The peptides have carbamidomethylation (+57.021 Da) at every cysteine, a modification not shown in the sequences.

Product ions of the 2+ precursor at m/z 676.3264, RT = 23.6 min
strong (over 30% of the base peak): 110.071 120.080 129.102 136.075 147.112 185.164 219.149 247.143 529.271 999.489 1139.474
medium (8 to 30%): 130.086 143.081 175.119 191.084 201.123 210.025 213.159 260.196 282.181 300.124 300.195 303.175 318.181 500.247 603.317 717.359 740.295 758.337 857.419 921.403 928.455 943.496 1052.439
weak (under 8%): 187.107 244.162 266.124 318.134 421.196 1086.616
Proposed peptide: VLSMYNDPEQR
Conf.: 90%
Error: +10.7 ppm
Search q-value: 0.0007
Explained peaks: 136.075 = imm(Y); 175.119 = y1; 185.164 = a2; 213.159 = b2; 282.181 = b3-H2O; 300.195 = b3; 303.175 = y2; 529.271 = y4; 758.337 = y6; 921.403 = y7; 1052.439 = y8; 1139.474 = y9

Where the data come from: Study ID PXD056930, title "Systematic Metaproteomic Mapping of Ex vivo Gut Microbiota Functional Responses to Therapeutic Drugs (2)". The sample was digested using trypsin. Note that the data were acquired on Orbitrap Exploris 480 with HCD fragmentation.